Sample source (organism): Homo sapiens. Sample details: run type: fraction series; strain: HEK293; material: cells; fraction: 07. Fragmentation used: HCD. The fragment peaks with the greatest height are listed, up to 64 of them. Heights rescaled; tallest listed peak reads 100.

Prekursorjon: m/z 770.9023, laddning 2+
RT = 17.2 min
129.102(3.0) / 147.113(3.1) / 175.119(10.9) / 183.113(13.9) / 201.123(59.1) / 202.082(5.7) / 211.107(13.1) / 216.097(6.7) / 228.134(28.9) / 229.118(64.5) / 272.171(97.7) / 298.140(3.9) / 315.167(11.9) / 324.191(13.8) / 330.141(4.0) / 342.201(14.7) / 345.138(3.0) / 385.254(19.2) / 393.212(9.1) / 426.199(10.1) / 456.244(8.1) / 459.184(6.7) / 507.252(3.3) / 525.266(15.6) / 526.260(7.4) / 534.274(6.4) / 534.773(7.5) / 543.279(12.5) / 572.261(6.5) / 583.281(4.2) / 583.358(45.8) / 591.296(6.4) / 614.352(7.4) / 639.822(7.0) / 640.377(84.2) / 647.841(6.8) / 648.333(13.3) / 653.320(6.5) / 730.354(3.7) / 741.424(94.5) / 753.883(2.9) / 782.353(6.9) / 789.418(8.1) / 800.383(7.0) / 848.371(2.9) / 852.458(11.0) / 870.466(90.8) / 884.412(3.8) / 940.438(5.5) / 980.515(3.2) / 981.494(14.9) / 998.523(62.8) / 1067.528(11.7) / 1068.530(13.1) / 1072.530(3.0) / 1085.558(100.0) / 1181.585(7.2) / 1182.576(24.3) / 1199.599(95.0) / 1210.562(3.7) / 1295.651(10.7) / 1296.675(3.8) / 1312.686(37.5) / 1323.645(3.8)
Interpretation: EVLNSQETGPTLPR [firm]
Chemical formula: C65H109N19O24 | Calculated mass: 1539.7893 Da | Mass error: +0.5 ppm | Share of listed intensity explained: 90% | Bonds covered: 11 of 13 | Precursor neutral mass: 1539.790 Da | Residues whose order the peaks leave open: E1-V2, P10-T11
Assigned peaks: 175.119 -> y1, 272.171 -> y2, 385.254 -> y3, 583.358 -> y5, 640.377 -> y6, 741.424 -> y7, 870.466 -> y8, 998.523 -> y9, 1085.558 -> y10, 1199.599 -> y11, 1312.686 -> y12, 229.118 -> b2, 342.201 -> b3, 456.244 -> b4, 543.279 -> b5, 800.383 -> b7, 852.458 -> y8-H2O, 980.515 -> y9-H2O, 981.494 -> y9-NH3, 1068.530 -> y10-NH3, 534.274 -> y10-H2O++, 534.773 -> y10-NH3++, 1181.585 -> y11-H2O, 1182.576 -> y11-NH3, 591.296 -> y11-H2O++, 1295.651 -> y12-NH3, 647.841 -> y12-H2O++, 648.333 -> y12-NH3++, 211.107 -> b2-H2O, 324.191 -> b3-H2O, 525.266 -> b5-H2O, 653.320 -> b6-H2O, 940.438 -> b9-H2O, 201.123 -> a2, 202.082 -> int NS, 216.097 -> int SQ, 228.134 -> int LN, 315.167 -> int LNS, 330.141 -> int NSQ, 345.138 -> int SQE, 459.184 -> int NSQE